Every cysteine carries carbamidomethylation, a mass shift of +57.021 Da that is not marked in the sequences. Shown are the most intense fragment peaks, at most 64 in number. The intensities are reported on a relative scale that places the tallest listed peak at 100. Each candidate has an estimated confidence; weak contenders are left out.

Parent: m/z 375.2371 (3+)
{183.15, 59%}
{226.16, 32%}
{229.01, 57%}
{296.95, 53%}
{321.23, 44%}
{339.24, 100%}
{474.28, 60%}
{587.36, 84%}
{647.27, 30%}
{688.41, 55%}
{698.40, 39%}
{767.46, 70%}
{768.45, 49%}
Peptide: KPIPTIRWL (confidence 0.99)
Monoisotopic mass: 1122.6913 Da; Matched intensity: 61%; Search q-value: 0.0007; Source protein: Contactin-1 (CNTN1, Q12860); Species: Homo sapiens
Identified fragments:
{183.15, 59%} = none
{226.16, 32%} = b2
{229.01, 57%} = none
{296.95, 53%} = none
{321.23, 44%} = b3-H2O
{339.24, 100%} = b3
{474.28, 60%} = y3
{587.36, 84%} = y4
{647.27, 30%} = none
{688.41, 55%} = y5
{698.40, 39%} = none
{767.46, 70%} = y6-H2O
{768.45, 49%} = none

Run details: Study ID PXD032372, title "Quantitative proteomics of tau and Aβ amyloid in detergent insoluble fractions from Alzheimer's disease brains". Organism of origin: Homo sapiens. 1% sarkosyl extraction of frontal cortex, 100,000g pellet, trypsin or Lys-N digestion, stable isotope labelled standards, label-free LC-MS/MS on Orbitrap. Recorded for this sample: material: frontal cortex; clinical group: Alzheimer's disease. Cleavage enzyme: Lys-N. Acquisition: HCD on Orbitrap Eclipse.